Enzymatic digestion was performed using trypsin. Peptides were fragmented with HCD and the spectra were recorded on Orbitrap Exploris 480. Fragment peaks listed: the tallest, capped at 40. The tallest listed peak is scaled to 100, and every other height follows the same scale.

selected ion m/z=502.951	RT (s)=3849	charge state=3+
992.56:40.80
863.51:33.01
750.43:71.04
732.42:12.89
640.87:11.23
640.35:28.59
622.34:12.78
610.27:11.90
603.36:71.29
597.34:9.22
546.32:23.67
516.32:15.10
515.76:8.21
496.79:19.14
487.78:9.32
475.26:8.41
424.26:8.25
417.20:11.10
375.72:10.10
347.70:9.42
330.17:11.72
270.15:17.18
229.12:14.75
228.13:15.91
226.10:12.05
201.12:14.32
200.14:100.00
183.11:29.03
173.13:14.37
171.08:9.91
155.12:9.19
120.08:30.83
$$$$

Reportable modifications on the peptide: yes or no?
None.

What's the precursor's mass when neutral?
Neutral mass: 1505.831 Da; formula: (m/z − 1.00728) × 3.

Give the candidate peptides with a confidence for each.
1. NLSTVELFSVNRK (99%)

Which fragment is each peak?
516.32 = y4, 603.36 = y5, 750.43 = y6, 375.72 = y6²⁺, 863.51 = y7, 992.56 = y8, 496.79 = y8²⁺, 546.32 = y9²⁺, 640.35 = y11²⁺, 228.13 = b2, 732.42 = y6-H2O, 487.78 = y8-H2O²⁺, 200.14 = a2, 173.13 = LS-CO internal, 183.11 = LS-H2O internal, 201.12 = LS internal, 229.12 = VE internal, 330.17 = TVE internal, 417.20 = STVE internal, 120.08 = F immonium

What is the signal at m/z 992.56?
The signal at m/z 992.56 corresponds to y8, namely the last 8 residues (ELFSVNRK), charge 1+.

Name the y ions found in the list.
y4, y5, y6, y7, y8, y9 and y11.